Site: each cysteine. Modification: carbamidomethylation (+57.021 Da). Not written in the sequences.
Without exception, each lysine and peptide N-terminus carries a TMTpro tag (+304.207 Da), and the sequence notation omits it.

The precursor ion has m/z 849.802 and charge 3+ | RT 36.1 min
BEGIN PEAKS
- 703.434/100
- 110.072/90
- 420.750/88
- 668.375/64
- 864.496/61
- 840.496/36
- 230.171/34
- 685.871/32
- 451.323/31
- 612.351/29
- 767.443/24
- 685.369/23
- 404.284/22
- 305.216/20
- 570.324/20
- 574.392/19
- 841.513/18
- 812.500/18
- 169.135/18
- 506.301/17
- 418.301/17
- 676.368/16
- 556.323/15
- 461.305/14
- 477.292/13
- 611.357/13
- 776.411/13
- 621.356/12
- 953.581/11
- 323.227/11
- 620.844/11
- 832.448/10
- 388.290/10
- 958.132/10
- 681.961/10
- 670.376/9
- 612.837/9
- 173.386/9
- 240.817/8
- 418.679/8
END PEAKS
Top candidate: VGIEHIGETEVTNPVGCK (0.99)
Modifications: only the fixed ones
Formula: C98[13C]14H185N25[15N]4O35S
Calculated monoisotopic mass: 2546.3660 Da
Backbone bonds with an ion: 14 of 17
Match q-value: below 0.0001
Protein match: E3 SUMO-protein ligase RanBP2 (Ranbp2, Q9ERU9)
Observed mass: 2546.384 Da
Marked peaks:
ion	m/z
b4	703.434
Imm-H	110.072
b5^2	420.750
y3	668.375
y5	864.496
b5	840.496
b10^2+i	685.871
y1	451.323
y4	767.443
b10^2	685.369
b1	404.284
whole tag	305.216
b8^2	570.324
b3	574.392
a5	812.500
b10-H2O^2	676.368
b2	461.305
b6^2	477.292
y2	611.357
b6	953.581
b9^2	620.844

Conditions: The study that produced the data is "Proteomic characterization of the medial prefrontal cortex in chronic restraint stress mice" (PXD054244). Organism of origin: Mus musculus. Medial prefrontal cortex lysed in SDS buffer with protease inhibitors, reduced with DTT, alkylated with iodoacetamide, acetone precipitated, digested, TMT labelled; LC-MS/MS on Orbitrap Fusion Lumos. Experimental condition: material: medial prefrontal cortex. Proteolysis was carried out with trypsin. Acquisition was done on Orbitrap Fusion Lumos.